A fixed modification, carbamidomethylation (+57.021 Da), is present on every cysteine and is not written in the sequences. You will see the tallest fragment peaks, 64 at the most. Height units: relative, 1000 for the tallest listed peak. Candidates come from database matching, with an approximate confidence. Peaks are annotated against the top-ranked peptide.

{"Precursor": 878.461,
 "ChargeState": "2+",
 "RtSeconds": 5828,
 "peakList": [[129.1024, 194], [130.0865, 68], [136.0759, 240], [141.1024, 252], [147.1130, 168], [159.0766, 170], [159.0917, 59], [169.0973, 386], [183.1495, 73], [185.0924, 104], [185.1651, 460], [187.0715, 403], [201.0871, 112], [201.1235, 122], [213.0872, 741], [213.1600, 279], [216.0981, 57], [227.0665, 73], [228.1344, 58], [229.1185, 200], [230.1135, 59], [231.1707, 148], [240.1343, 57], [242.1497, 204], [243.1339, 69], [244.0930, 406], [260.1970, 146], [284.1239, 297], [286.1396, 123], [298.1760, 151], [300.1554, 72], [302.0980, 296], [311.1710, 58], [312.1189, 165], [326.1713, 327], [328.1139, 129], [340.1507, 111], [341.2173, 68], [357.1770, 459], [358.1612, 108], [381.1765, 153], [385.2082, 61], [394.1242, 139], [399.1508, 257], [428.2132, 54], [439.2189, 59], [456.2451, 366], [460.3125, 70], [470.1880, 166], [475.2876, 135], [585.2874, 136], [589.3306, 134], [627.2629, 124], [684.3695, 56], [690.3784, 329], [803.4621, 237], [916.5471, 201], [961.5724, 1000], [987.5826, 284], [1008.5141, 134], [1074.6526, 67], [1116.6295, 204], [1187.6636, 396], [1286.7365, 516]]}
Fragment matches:
* 129.1024 = y1-H2O+
* 130.0865 = y1-NH3+
* 147.1130 = y1+
* 159.0766 = a2+
* 187.0715 = b2+
* 260.1970 = y2+
* 284.1239 = ADP internal
* 302.0980 = b3+
* 326.1713 = PDI internal
* 381.1765 = DPAP internal
* 399.1508 = b4+
* 460.3125 = y4+
* 470.1880 = b5+
* 961.5724 = y9+
* 1074.6526 = y10+
* 1286.7365 = y12+
Best match: DADPAPDIPFSGLSILK
Conf.: very strong
Lower-ranked matches: nothing close
Matched intensity: 33%
Bonds covered: 9 of 16
Order taken from the database: D1-A2, P6-D7, P9-L13, S14-I15

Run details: Protease: trypsin. The measurements were made on Q Exactive.